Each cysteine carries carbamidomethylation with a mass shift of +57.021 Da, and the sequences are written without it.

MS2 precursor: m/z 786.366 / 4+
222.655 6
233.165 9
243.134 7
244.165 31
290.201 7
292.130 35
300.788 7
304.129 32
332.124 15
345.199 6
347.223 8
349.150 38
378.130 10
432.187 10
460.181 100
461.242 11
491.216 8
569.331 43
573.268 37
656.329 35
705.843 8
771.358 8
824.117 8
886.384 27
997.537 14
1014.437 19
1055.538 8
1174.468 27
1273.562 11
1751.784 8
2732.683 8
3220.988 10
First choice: [Gln->pyro-Glu]-QGYQLIEGNQVLHSFTAVCQDDGTWHR
Est. probability: 90%
Mods: cyclisation to pyroglutamate on the N-terminus
Calculated monoisotopic mass: 3141.4363 Da
Bonds covered: 9 of 26
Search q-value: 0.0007
Protein match: Complement C1r subcomponent (C1R, P00736)
Organism: Homo sapiens
What each peak is:
656.33: y5
771.36: y6
886.38: y7
1014.44: y8
1174.47: y9
1273.56: y10
332.12: b3
460.18: b4
573.27: b5
304.13: a3
432.19: a4
243.13: internal IE
292.13: internal YQ
349.15: internal GYQ

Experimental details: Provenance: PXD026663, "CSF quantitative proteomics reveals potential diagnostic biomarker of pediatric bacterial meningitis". organism=Homo sapiens. Experimental condition: material: cerebrospinal fluid. Proteins were subjected to digestion with trypsin. Acquisition was done on Q Exactive. Where isotope peaks gave a fragment's charge, it was converted to its singly charged m/z.